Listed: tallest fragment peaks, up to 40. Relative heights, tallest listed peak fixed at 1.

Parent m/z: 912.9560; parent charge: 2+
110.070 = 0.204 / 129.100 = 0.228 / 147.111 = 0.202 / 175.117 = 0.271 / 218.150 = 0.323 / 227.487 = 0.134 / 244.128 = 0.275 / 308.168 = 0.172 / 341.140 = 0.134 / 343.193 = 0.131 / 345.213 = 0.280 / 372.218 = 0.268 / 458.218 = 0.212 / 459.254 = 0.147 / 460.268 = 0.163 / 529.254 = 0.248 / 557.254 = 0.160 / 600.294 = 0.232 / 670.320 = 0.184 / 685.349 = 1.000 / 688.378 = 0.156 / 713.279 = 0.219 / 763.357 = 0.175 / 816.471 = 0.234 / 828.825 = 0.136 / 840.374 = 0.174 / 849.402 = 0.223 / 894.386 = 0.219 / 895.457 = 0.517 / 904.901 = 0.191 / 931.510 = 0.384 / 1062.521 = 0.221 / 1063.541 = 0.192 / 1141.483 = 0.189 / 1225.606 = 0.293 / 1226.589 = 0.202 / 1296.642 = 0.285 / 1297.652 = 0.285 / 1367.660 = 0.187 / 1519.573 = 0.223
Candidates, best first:
1. KDVDAAYMN[Deamidated]KVELEAK (almost certain)
Chemical formula: C79H129N19O28S | Matched intensity: 48% | Bond coverage: 12 of 15 | Measured neutral mass: 1823.897 Da | Order not fixed by the main ion series: K1-D2, V11-E12, L13-E14
Labelled peaks: 147.111 y1, 218.150 y2, 460.268 y4, 688.378 y6, 816.471 y7, 931.510 y8, 1062.521 y9, 1225.606 y10, 1296.642 y11, 1367.660 y12, 244.128 b2, 343.193 b3, 458.218 b4, 529.254 b5, 600.294 b6, 763.357 b7, 894.386 b8, 129.100 y1-H2O, 840.374 y15-NH3^2, 1297.652 y11 isotope

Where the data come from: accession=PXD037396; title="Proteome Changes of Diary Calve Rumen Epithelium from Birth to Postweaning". The analysed material came from Bos taurus. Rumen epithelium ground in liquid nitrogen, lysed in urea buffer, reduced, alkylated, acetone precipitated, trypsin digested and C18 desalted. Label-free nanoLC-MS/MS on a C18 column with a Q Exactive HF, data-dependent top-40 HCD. Conditions of this sample: strain: Holstein; material: rumen epithelium. The digest was prepared with trypsin. Instrument used: Q Exactive HF. Fragmentation used: HCD.